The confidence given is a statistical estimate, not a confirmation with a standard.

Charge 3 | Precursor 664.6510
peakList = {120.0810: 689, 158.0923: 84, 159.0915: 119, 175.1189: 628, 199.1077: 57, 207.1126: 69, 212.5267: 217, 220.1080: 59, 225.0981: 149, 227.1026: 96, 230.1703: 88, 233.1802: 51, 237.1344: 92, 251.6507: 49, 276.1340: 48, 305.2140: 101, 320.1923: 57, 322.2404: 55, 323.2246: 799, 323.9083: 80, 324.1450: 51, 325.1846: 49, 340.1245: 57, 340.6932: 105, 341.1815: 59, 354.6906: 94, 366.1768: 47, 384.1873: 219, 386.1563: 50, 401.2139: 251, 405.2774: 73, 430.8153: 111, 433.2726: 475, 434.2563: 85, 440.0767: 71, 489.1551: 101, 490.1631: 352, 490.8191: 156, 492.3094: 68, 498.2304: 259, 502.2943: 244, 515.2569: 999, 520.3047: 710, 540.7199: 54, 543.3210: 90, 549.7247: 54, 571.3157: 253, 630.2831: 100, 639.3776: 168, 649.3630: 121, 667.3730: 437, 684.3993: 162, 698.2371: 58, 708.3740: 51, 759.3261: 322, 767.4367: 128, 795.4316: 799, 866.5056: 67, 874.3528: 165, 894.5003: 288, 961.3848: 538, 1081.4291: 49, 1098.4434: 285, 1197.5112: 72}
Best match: (+304.21)-QSFQVHSDEDNPER
Confidence: 99%
Theoretical neutral mass: 1990.9305 Da | Precursor error: +0.3 ppm | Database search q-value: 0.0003 | Residues whose order the peaks leave open: P12-E13
Assigned peaks: y1 (175.1189), y3 (401.2139), y4 (515.2569), y5 (630.2831), y6 (759.3261), y7 (874.3528), y8 (961.3848), y9 (1098.4434), y9^2+ (549.7247), y10 (1197.5112), b1 (433.2726), b2 (520.3047), b3 (667.3730), b4 (795.4316), b5 (894.5003), y1-NH3 (158.0923), y3-NH3 (384.1873), y4-NH3 (498.2304), y9-H2O^2+ (540.7199), b2-H2O (502.2943), b3-H2O (649.3630), a1 (405.2774), a2 (492.3094), a3 (639.3776), a4 (767.4367), a5 (866.5056), int PE-CO (199.1077), int HS (225.0981), int PE (227.1026), int VH (237.1344), int FQ (276.1340), int HSD (340.1245), Imm-F (120.0810), intact tag (305.2140)

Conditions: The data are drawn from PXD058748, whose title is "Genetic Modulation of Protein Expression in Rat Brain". The sample was taken from Rattus norvegicus. Experimental condition: material: whole brain. Proteins were subjected to digestion with trypsin. Acquired on Orbitrap Fusion with HCD.